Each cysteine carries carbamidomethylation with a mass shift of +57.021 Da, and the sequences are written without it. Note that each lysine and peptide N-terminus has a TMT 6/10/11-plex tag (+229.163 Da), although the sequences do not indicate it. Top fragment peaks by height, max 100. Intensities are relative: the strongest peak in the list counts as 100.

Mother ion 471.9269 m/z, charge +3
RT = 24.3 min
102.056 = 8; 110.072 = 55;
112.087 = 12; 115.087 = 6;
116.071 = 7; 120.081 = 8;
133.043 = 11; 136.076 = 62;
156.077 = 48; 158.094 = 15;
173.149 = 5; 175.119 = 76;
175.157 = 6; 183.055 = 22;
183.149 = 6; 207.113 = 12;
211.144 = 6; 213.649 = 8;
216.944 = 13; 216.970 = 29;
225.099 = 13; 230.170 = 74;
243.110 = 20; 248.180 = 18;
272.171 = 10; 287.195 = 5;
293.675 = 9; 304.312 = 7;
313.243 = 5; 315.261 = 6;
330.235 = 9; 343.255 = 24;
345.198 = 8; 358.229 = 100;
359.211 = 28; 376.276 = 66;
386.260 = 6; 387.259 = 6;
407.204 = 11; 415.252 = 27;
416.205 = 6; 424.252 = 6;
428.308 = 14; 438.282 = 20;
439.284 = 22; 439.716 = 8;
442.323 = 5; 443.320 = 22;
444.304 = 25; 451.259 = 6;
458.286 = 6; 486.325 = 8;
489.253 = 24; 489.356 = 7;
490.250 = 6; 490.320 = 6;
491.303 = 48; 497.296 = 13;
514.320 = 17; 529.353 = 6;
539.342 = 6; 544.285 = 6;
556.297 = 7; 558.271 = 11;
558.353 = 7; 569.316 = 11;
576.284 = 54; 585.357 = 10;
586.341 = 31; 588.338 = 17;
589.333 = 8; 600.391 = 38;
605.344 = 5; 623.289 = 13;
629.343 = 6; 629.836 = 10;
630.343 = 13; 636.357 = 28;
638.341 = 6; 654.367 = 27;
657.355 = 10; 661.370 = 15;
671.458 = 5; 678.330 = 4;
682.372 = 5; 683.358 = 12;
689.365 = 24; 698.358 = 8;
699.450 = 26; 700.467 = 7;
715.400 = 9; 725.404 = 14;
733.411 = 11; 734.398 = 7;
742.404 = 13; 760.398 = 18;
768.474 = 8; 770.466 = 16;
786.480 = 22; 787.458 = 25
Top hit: GSDSIAYDK
Estimated confidence: 99%
Theoretical neutral mass: 1412.7553 Da
Bonds covered: 7 of 8
Protein match: Alpha-adducin (Add1, Q63028)
Residues: 132-140
Precursor neutral mass: 1412.759 Da
Identified fragments: [(376.28, "y(1)"), (491.30, "y(2)"), (654.37, "y(3)"), (725.40, "y(4)"), (287.20, "b(1)"), (489.25, "b(3)"), (576.28, "b(4)"), (689.37, "b(5)"), (760.40, "b(6)"), (636.36, "y(3)-18"), (558.27, "b(4)-18"), (661.37, "a(5)"), (136.08, "imm(Y)"), (230.17, "tag ion")]

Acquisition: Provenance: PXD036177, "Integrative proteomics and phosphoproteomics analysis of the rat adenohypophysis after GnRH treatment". Origin (species): Rattus norvegicus. Proteins were cut into peptides with trypsin. Fragment spectra were generated by HCD and measured on Q Exactive HF.